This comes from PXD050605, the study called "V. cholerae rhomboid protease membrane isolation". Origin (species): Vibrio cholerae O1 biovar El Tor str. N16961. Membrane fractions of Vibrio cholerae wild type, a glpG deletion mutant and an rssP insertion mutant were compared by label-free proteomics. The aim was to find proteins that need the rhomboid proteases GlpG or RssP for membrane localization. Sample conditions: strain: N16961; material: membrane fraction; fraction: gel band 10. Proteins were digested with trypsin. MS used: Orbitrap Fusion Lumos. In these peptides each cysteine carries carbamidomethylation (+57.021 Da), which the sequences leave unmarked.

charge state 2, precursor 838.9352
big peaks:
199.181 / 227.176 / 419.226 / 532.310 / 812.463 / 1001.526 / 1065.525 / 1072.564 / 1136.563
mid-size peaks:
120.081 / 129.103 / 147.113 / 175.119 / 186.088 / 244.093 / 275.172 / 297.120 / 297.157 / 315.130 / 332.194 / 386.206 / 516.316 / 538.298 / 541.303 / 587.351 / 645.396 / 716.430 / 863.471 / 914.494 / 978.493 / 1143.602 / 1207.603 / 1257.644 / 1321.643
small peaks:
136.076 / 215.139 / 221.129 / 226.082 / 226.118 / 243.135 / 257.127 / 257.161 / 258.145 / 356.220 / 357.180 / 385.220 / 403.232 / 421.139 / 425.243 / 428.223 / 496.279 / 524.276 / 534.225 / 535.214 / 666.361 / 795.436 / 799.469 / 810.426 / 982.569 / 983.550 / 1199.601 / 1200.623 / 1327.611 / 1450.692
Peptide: LLENAASDM[+15.9949]AIISGQK
Estimated confidence: probable, 90%
Other contenders: none in contention
Precursor mass error: +6.4 ppm; Backbone bonds with an ion: 14 of 15; From protein: Large ribosomal subunit protein uL5 (rplE, Q9KNZ6); Position in protein: 49-64; Species: Vibrio cholerae; Residues whose order the peaks leave open: none
Peak assignments: 129.103 y1-H2O | 147.113 y1 | 186.088 int(NA) | 199.181 a2 | 215.139 int(LE-CO) | 226.082 int(EN-H2O) | 227.176 b2 | 243.135 int(LE) | 244.093 int(EN) | 257.127 int(NAA) | 257.161 y2-H2O | 258.145 y2-NH3 | 275.172 y2 | 297.120 int(ENA-H2O) | 315.130 int(ENA) | 332.194 y3 | 356.220 b3 | 357.180 int(LEN) | 386.206 int(ISGQ) | 419.226 y4 | 421.139 int(ASDM[+15.9949]) | 524.276 b5-NH3 | 532.310 y5 | 541.303 b5 | 645.396 y6 | 716.430 y7 | 799.469 y8-CH4SO | 863.471 y8 | 914.494 y9-CH4SO | 978.493 y9 | 1001.526 y10-CH4SO | 1065.525 y10 | 1072.564 y11-CH4SO | 1136.563 y11 | 1143.602 y12-CH4SO | 1207.603 y12 | 1257.644 y13-CH4SO | 1321.643 y13 | 1450.692 y14